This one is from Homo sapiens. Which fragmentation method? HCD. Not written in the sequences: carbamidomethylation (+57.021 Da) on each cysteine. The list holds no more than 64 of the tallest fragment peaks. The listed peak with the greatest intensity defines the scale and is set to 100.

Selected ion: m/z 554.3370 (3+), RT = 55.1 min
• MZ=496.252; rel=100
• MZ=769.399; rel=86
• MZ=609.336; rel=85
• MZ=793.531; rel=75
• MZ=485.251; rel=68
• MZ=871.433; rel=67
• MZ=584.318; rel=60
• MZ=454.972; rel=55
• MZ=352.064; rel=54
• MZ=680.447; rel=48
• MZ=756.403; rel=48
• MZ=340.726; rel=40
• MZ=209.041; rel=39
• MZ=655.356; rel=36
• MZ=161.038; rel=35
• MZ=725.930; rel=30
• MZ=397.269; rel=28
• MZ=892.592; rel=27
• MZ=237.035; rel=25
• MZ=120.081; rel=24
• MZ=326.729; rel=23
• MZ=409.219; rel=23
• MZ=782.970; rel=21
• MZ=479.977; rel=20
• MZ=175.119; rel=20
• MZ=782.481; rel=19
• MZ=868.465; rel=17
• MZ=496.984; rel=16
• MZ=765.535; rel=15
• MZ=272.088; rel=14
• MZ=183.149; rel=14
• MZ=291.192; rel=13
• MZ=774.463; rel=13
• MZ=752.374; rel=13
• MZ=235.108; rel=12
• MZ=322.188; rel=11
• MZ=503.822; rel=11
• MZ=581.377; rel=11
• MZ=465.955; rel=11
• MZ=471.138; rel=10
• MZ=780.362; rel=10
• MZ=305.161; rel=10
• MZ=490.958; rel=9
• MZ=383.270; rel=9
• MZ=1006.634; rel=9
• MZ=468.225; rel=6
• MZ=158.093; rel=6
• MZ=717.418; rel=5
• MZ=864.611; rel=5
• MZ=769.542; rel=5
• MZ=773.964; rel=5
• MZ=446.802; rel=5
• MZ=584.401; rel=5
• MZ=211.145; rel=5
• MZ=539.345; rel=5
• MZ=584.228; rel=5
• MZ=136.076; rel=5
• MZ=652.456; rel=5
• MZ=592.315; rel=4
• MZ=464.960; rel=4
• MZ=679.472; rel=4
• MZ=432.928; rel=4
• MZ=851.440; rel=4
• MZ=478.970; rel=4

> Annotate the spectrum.
| m/z | ion |
|---|---|
| 175.119 | y1 |
| 322.188 | y2 |
| 485.251 | y3 |
| 584.318 | y4 |
| 655.356 | y5 |
| 769.399 | y6 |
| 868.465 | y7 |
| 725.930 | y12++ |
| 782.481 | y13++ |
| 211.145 | b2 |
| 581.377 | b5 |
| 291.192 | b5++ |
| 680.447 | b6 |
| 340.726 | b6++ |
| 793.531 | b7 |
| 397.269 | b7++ |
| 892.592 | b8 |
| 446.802 | b8++ |
| 1006.634 | b9 |
| 503.822 | b9++ |
| 539.345 | b10++ |
| 158.093 | y1-NH3 |
| 305.161 | y2-NH3 |
| 468.225 | y3-NH3 |
| 752.374 | y6-NH3 |
| 851.440 | y7-NH3 |
| 717.418 | y12-NH3++ |
| 773.964 | y13-NH3++ |
| 183.149 | a2 |
| 765.535 | a7 |
| 120.081 | immonium F |
| 136.076 | immonium Y |

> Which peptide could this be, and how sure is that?
PLTRLVLVNAVYFR [high]